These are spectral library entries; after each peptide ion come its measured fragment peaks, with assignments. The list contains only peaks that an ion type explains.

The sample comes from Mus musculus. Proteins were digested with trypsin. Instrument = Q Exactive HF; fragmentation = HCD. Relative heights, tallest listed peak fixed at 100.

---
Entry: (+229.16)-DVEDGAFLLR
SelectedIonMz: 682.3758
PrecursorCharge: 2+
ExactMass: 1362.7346
mass: [120.0811, 157.1085, 158.0925, 175.1191, 199.1806, 227.1754, 230.1703, 233.1649, 244.0931, 261.1599, 271.1764, 276.1344, 288.2031, 332.1971, 345.1968, 373.1355, 384.2605, 389.2185, 391.1611, 401.2867, 416.2704, 444.2656, 531.3287, 545.3137, 548.3549, 573.3083, 619.3923, 676.4141, 688.3355, 745.3572, 788.3992, 791.4412, 816.3940, 920.4832, 935.4675, 963.4622, 1019.5523, 1076.5508]
abundance: [75.7, 4.0, 20.8, 100.0, 12.4, 5.6, 52.0, 6.0, 6.2, 5.3, 19.4, 18.5, 11.2, 3.2, 60.3, 3.1, 7.9, 8.2, 4.5, 5.7, 13.4, 13.5, 4.1, 5.5, 3.8, 20.6, 2.8, 91.2, 42.2, 46.3, 27.4, 12.1, 77.9, 5.5, 13.7, 31.6, 29.7, 6.2]
ann: ["imm. F", "y1-H2O", "y1-NH3", "y1", "int LL-CO", "int LL", "intact tag", "int FL-CO", "int DGA", "int FL", "y2-NH3", "int GAF", "y2", "int AFL", "b1", "int EDGA", "y3-NH3", "int GAFL", "int DGAF", "y3", "a2", "b2", "y4-NH3", "a3", "y4", "b3", "y5", "y6", "b4", "b5", "a6", "y7", "b6", "y8", "a7", "b7", "y9", "b8"]
How sure: 0.99

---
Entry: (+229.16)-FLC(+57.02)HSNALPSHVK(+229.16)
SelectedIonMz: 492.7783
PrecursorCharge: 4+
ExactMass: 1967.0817
mass: [120.0810, 133.0431, 158.0924, 186.0872, 197.1033, 202.0822, 207.0876, 209.1395, 225.0982, 230.1702, 237.1342, 255.1086, 273.1192, 304.1401, 306.7050, 322.1508, 349.2423, 350.2208, 376.2751, 377.2380, 394.2097, 398.7471, 410.1776, 428.7198, 437.7258, 462.3272, 475.3438, 485.7418, 490.3224, 494.7471, 521.2609, 530.2660, 612.4024, 622.3582, 650.3533, 681.4240, 699.4348, 778.4758, 787.4122, 796.4872, 1059.5233]
abundance: [6.2, 14.0, 8.0, 8.0, 6.0, 30.8, 5.8, 9.8, 10.3, 69.2, 5.2, 3.3, 20.4, 6.8, 10.2, 6.9, 9.9, 4.4, 100.0, 39.0, 9.2, 3.5, 6.2, 11.1, 10.4, 10.2, 80.5, 22.6, 40.3, 28.5, 8.3, 25.2, 14.1, 20.8, 50.0, 3.8, 8.2, 3.0, 7.6, 23.2, 3.4]
ann: ["imm. F", "imm. C(cam)", "int NA-CO", "int NA", "int HS-CO", "int SN", "int HS-H2O", "int HV-CO", "int HS", "intact tag", "int HV", "int SNA-H2O", "int SNA", "int PSH-H2O", "y3++", "int PSH", "a1", "y4++", "y1", "b1", "b4++", "y5++", "int HSNA", "b5-H2O++", "b5++", "a2", "y2", "b6-H2O++", "b2", "b6++", "b7-H2O++", "b7++", "y3", "a3", "b3", "y4-H2O", "y4", "y5-H2O", "b4", "y5", "b7"]
How sure: 0.99

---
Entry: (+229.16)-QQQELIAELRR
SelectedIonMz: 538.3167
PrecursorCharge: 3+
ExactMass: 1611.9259
mass: [157.1085, 158.0925, 175.1191, 222.6558, 230.1703, 330.2333, 358.2283, 427.2776, 444.3037, 469.2599, 470.2721, 486.2874, 614.3471, 627.3558, 644.3840, 715.3937, 740.4406, 743.3889]
abundance: [5.5, 15.1, 79.5, 13.4, 100.0, 5.4, 47.2, 5.6, 5.4, 4.5, 4.7, 35.7, 27.0, 22.3, 13.4, 14.2, 11.6, 33.9]
ann: ["y1-H2O", "y1-NH3", "y1", "y3++", "intact tag", "a1", "b1", "y3-NH3", "y3", "b2-NH3", "int AELR", "b2", "b3", "y5-NH3", "y5", "a4", "y6-NH3", "b4"]
How sure: 0.99